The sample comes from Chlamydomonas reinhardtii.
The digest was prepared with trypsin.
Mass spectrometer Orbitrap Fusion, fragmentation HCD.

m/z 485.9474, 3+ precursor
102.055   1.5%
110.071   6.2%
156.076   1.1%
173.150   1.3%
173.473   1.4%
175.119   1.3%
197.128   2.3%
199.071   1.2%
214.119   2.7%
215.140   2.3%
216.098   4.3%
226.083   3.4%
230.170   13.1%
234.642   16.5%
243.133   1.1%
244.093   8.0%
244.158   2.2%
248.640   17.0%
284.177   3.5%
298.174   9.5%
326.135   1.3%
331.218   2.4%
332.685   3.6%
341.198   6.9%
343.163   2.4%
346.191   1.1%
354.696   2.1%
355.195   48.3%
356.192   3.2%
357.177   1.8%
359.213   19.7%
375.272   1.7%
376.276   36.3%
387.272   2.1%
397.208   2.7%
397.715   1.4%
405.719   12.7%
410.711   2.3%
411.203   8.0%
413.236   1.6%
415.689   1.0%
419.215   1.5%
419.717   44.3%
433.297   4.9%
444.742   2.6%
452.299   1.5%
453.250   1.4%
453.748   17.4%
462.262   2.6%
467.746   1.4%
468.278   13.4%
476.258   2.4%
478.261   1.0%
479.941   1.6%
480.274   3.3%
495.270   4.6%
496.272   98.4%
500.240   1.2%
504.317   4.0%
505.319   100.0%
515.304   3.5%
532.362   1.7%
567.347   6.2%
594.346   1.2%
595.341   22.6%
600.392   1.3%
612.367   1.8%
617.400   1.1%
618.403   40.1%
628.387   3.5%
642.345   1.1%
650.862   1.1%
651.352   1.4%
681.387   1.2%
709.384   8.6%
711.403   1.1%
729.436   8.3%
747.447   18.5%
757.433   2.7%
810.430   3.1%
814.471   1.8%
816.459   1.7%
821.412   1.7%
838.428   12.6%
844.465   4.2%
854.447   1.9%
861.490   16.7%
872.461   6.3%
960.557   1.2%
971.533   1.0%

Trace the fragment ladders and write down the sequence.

In neutral form, the 3+ precursor at m/z 485.9474 has a mass of 1454.820 Da.

y ions in order from the C-terminus, measured from water plus a proton (19.018):
y1 376.276: +357.258 = K(+229.16)
y2 505.319: +129.043 = E
y3 618.403: +113.084 = L/I
y4 747.447: +129.044 = E
y5 861.490: +114.043 = N
y6 960.557: +99.067 = V
Difference between MH+ and the last y ion: 495.27 = possibly E + H, after taking off the terminal +229.16

b ladder, read from the N-terminal end, beginning with a proton (1.007):
b1 359.213: +358.206 = E with the terminal +229.16
b2 496.272: +137.059 = H
b3 595.341: +99.069 = V
b4 709.384: +114.043 = N
b5 838.428: +129.044 = E
Gap between the last b ion and the whole peptide (MH+, less water): 599.39 = a stretch of undetermined residues

The peptide assignment is (tmt)-EHVNEIEK(tmt), for which the calculated mass is 1454.813 Da. The ladders do not distinguish L from I.

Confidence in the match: 99%
Interpreted peaks:
mz,ion
505.32,y2+
496.27,b2+
355.20,b4++
419.72,b5++
618.40,y3+
376.28,y1+
595.34,b3+
359.21,b1+
747.45,y4+
248.64,b2++
861.49,y5+
468.28,a2+
230.17,whole tag
838.43,b5+
298.17,b3++
709.38,b4+
729.44,y4-H2O+
244.09,internal NE
411.20,b5-NH3++
567.35,a3+
110.07,Imm-H
216.10,internal NE-CO
844.47,y5-NH3+
226.08,internal NE-H2O
480.27,prec-NH3+++
810.43,a5+
214.12,internal VN
331.22,a1+
476.26,b6++
343.16,internal VNE
215.14,internal EI-CO
410.71,b5-H2O++
244.16,y2-H2O++
357.18,internal NEI
479.94,prec-H2O+++
102.06,Imm-E
467.75,b6-NH3++
600.39,y3-H2O+
681.39,a4+
960.56,y6+
346.19,b4-H2O++
243.13,internal EI
478.26,b2-H2O+